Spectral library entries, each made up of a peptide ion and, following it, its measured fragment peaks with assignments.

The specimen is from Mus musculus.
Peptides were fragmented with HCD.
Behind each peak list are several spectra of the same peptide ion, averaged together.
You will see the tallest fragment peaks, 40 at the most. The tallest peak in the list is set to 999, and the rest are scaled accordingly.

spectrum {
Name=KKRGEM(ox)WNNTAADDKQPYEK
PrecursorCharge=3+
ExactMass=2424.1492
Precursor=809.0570
# Product m/z	height	Ion
197.164	70
233.126	66
240.132	82
242.184	92
258.143	182	y2-H2O
276.153	167	y2
390.164	118	PYE internal
428.246	107
439.217	104	y3
518.265	70	y4-H2O
528.747	81
536.268	999	y4
538.262	85
558.248	78
559.288	159
629.287	131
646.312	96	y5-H2O
647.302	221	y5-NH3
664.325	105	y5
745.365	160
789.397	75
792.424	184	y6
842.382	86
859.409	207
907.446	178	y7
938.464	144
956.419	71
973.446	187
999.438	69
1022.471	305	y8
1056.480	79
1060.504	64
1074.505	89
1075.498	101	b18++
1093.508	520	y9
1145.526	85
1164.548	373	y10
1265.590	115	y11
1379.637	66	y12
1446.621	73
}
Estimated confidence: 98%

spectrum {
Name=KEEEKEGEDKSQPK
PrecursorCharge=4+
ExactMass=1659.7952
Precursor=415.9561
# Product m/z	height	Ion
116.071	47
129.102	999	y1-H2O
130.086	112	y1-NH3
141.066	42
147.113	153	y1
159.076	51	EG-CO internal
187.071	75	EG internal
195.112	152
209.092	56
213.122	129
216.097	61	SQ internal
226.120	127	QP internal
226.154	131	y2-H2O
231.097	66	EE-CO internal
240.134	196	b2-H2O
241.082	88	EE-H2O internal
241.117	127	b2-NH3
244.127	48	DK internal
244.165	691	y2
258.144	51	b2
259.092	56	EE internal
271.018	82
351.166	67
354.213	67	y3-H2O
355.196	105	y3-NH3
369.176	69	b3-H2O
370.161	114	b3-NH3
387.187	49	b3
444.723	66	y8++
459.257	304	y4
498.220	48	b4-H2O
499.207	89	b4-NH3
516.230	76	b4
587.351	48	y5
609.257	45
610.246	51
627.268	96
628.260	71
645.276	80
702.381	75	y6
}
Estimated confidence: 99%

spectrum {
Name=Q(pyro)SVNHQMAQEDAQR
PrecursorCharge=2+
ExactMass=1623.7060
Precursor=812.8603
# Product m/z	height	Ion
129.103	113
138.056	100
175.120	463	y1
252.111	101	NH internal
266.126	121	HQ internal
299.172	180
303.179	153	y2
374.217	764	y3
443.217	178
489.245	261	y4
504.224	230	b9++
521.251	494	a5
532.218	84	b5-NH3
549.245	594	b5
566.272	291
607.274	346	y10++
618.287	213	y5
647.271	108
649.306	122	a6
656.288	89
660.277	197	b6-NH3
664.299	144	y11++
677.305	710	b6
746.346	326	y6
795.844	172
803.861	115	parent-H2O++
804.354	806	parent-NH3++
808.347	279	b7
817.385	778	y7
834.413	85
879.383	166	b8
948.426	999	y8
1007.446	108	b9
1058.478	106	y9-H2O
1059.465	311	y9-NH3
1076.487	756	y9
1148.587	273
1179.489	120
1213.542	137	y10
1251.515	159	b11
}
Estimated confidence: 99%